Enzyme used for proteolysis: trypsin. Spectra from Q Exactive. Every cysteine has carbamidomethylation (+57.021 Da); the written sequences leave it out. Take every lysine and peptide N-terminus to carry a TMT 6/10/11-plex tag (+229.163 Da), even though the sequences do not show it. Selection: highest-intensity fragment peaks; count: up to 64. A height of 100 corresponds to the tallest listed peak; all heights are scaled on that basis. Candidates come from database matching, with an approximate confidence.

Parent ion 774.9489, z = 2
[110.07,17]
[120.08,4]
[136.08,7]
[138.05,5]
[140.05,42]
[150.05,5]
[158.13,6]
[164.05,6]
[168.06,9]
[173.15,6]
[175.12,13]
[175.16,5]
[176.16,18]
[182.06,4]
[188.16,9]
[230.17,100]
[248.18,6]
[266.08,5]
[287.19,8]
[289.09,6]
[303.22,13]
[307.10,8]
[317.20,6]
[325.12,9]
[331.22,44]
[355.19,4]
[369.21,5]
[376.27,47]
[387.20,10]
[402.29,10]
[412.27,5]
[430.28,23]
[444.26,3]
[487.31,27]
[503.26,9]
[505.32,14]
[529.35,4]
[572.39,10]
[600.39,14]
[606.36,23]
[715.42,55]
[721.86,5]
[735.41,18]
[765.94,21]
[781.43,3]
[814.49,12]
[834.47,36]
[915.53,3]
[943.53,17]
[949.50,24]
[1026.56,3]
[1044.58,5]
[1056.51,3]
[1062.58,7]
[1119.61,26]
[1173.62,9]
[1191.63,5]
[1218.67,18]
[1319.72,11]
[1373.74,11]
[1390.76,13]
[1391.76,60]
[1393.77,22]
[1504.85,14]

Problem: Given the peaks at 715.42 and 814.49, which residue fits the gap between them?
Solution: With a residue mass of 99.07, valine (V) matches the gap of 99.07.

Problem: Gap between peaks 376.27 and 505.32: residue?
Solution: For a gap of 129.05, the match is glutamate (E), with residue mass 129.04.

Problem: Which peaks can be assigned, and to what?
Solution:
* 230.17 = cleaved tag
* 303.22 = a1
* 331.22 = b1
* 376.27 = y1
* 402.29 = a2
* 412.27 = b2-18
* 430.28 = b2
* 487.31 = b3
* 505.32 = y2
* 572.39 = a4
* 600.39 = b4
* 606.36 = y3
* 715.42 = b5
* 735.41 = y4
* 765.94 = precursor-18^2+
* 814.49 = b6
* 834.47 = y5
* 915.53 = a7
* 943.53 = b7
* 949.50 = y6
* 1026.56 = b8-18
* 1044.58 = b8
* 1062.58 = y7
* 1119.61 = y8
* 1173.62 = b9
* 1218.67 = y9

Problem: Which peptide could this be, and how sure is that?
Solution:
1. TVGIDVETEK (confidence 99%)

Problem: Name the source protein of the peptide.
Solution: Uncharacterized protein (NEMVEDRAFT_v1g242428, A7S2M2), residues 43 to 52.

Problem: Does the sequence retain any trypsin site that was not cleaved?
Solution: Zero missed sites.